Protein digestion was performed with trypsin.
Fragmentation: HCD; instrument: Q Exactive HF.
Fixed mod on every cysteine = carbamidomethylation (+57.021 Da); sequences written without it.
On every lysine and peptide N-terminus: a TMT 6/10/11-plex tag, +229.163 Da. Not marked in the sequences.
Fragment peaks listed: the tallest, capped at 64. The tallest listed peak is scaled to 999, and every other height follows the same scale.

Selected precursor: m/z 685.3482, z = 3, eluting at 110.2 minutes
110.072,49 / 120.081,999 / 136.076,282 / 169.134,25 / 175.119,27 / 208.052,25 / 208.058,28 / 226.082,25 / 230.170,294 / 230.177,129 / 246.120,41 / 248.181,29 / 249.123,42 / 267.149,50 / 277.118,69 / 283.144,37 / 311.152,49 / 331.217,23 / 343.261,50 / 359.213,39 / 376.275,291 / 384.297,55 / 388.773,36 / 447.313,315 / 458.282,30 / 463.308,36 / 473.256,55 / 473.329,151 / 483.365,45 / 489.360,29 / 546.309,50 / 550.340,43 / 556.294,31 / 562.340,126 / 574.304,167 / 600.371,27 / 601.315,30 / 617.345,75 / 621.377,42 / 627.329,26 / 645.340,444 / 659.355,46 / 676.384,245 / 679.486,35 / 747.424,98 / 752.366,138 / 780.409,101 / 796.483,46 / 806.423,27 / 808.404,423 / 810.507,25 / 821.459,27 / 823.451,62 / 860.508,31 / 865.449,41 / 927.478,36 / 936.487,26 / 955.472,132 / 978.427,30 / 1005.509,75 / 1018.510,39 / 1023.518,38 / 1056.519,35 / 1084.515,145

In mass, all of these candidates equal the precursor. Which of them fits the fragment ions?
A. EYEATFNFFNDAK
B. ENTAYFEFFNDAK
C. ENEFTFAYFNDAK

B, namely ENTAYFEFFNDAK. Number of matched b and y ions: 7 for A, 12 for B and 7 for C.

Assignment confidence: 99%
Annotated peaks: [(376.275, "y1+"), (447.313, "y2+"), (562.340, "y3+"), (676.384, "y4+"), (823.451, "y5+"), (359.213, "b1+"), (473.256, "b2+"), (574.304, "b3+"), (645.340, "b4+"), (808.404, "b5+"), (955.472, "b6+"), (1084.515, "b7+"), (659.355, "y4-NH3+"), (806.423, "y5-NH3+"), (556.294, "b3-H2O+"), (627.329, "b4-H2O+"), (331.217, "a1+"), (546.309, "a3+"), (617.345, "a4+"), (780.409, "a5+"), (927.478, "a6+"), (1056.519, "a7+"), (249.123, "internal-FE-CO"), (277.118, "internal-FE"), (120.081, "immonium F"), (136.076, "immonium Y"), (230.170, "cleaved tag")]